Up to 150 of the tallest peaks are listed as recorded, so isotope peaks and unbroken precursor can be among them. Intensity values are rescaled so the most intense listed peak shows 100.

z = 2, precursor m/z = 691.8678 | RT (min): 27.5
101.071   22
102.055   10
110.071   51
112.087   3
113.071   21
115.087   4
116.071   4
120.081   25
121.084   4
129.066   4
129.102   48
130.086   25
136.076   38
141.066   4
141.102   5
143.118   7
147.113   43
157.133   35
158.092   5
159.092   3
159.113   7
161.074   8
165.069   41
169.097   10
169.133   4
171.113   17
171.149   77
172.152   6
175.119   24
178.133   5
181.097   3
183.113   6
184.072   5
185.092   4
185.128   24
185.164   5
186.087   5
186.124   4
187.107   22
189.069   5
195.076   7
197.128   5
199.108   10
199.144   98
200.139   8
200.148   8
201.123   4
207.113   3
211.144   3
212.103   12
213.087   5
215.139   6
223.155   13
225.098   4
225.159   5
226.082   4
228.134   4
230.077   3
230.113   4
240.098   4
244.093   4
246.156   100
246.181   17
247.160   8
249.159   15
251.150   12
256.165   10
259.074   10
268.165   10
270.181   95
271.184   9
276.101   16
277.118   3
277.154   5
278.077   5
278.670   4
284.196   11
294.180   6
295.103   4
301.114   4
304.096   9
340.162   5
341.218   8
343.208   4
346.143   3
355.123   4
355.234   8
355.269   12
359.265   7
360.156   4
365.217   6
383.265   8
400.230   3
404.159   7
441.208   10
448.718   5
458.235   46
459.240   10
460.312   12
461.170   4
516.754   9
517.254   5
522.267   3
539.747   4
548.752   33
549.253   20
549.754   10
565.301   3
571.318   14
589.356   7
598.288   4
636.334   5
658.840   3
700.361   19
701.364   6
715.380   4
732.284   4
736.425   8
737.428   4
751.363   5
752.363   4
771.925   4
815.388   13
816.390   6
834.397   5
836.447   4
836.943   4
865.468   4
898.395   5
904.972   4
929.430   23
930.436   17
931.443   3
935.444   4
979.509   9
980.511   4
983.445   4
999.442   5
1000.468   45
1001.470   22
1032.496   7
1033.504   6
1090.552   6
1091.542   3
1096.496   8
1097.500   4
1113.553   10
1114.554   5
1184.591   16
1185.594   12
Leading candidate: VVAIANDEIPDAR (99%)
PTMs: none; Precursor mass error: +0.7 ppm; Protein match: Protein phosphatase CheZ (cheZ, B6EJB8); Protein positions: 61-73; Protein's organism: Aliivibrio salmonicida; Stretches of unproven order: P10-D11
Fragment assignments: y2 = 246.156, b2 = 199.144, b3 = 270.181, a2 = 171.149, y4 = 458.235, y9 = 1000.468, y1 = 175.119, y8 = 929.430, y9 M+1 = 1001.470, y6 = 700.361, y8 M+1 = 930.436, y11 = 1184.591, y5 = 571.318, y7 = 815.388, y11 M+1 = 1185.594, a4 = 355.269, int. VAI = 284.196, y4-17 = 441.208, y10 = 1113.553, int. AIA = 256.165, y4 M+1 = 459.240, imm. E = 102.055, b3 M+1 = 271.184, int. VAIA = 355.234, b2 M+1 = 200.148, y2 M+1 = 247.160, b4 = 383.265, y6 M+1 = 701.364, a2 M+1 = 172.152, y7 M+1 = 816.390, y10 M+1 = 1114.554, y1-17 = 158.092, y9-17 = 983.445, int. AND = 301.114, y8 M+2 = 931.443, imm. R-17 = 112.087

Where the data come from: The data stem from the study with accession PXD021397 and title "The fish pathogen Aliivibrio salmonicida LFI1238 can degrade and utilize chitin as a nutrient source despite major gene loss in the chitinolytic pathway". This sample is of Aliivibrio salmonicida LFI1238 origin. Sample details: strain: LFI1238; medium: minimal medium with 1% beta-chitin as sole carbon source; time: mid-exponential phase. The peptides come from proteins digested with trypsin. Fragment spectra were generated by HCD and measured on Q Exactive.